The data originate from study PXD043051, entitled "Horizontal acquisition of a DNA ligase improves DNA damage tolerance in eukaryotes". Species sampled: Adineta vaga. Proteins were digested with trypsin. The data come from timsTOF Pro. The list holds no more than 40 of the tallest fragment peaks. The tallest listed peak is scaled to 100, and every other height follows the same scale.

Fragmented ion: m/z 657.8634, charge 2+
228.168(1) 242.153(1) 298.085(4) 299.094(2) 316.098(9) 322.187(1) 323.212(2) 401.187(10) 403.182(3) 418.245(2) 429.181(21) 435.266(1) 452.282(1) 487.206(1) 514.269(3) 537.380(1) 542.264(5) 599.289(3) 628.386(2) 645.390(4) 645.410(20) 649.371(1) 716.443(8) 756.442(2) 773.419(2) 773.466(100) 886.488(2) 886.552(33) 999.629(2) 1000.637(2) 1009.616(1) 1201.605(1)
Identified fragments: 773.466: y7+, 886.552: y8+, 429.181: b4+, 645.410: y5+, 401.187: a4+, 316.098: b3+, 716.443: y6+, 542.264: b5+, 298.085: b3-H2O+, 514.269: a5+, 599.289: b6+, 418.245: y3-NH3+, 628.386: y5-NH3+, 756.442: y7-NH3+, 999.629: y9+, 322.187: y2+, 435.266: y3+
Suggested sequence: C[Pyro-carbamidomethyl]TALIGAPIIFR
ID confidence: more likely than not
Precursor neutral mass: 1313.712 Da